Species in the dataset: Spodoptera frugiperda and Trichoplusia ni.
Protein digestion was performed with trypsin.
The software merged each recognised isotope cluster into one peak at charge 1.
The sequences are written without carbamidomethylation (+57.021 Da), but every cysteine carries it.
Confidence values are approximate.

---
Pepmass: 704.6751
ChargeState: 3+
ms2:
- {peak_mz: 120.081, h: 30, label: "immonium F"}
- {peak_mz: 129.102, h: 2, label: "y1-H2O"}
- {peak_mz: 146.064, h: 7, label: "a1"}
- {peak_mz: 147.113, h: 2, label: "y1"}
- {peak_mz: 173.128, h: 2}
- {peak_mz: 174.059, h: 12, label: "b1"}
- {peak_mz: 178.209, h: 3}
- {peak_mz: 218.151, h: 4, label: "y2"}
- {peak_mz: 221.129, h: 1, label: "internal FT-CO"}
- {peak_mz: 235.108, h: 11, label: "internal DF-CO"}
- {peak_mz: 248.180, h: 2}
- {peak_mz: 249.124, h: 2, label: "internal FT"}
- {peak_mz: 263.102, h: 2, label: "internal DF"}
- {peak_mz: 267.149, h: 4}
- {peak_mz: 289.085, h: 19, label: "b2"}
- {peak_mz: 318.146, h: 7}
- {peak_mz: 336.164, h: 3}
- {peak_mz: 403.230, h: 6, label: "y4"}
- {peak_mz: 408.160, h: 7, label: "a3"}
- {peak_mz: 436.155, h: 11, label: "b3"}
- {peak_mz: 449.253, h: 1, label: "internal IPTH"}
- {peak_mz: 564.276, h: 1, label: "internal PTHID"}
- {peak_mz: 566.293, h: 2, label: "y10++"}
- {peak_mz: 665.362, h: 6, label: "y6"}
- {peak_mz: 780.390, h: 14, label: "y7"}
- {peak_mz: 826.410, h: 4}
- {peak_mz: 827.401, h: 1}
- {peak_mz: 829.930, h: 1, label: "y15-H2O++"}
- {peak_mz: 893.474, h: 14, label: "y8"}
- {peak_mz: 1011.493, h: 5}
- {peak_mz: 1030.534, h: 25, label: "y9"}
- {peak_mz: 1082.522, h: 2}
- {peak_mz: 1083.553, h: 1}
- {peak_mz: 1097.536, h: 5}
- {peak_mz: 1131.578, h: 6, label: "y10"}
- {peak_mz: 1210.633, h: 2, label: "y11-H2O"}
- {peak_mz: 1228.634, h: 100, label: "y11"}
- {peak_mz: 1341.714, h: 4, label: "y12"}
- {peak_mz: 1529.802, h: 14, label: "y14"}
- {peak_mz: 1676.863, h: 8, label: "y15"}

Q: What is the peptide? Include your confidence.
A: [+42.0106]-MDFFTSIPTHIDYVGQAK
Conf.: 99%

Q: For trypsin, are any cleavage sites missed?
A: Zero missed sites.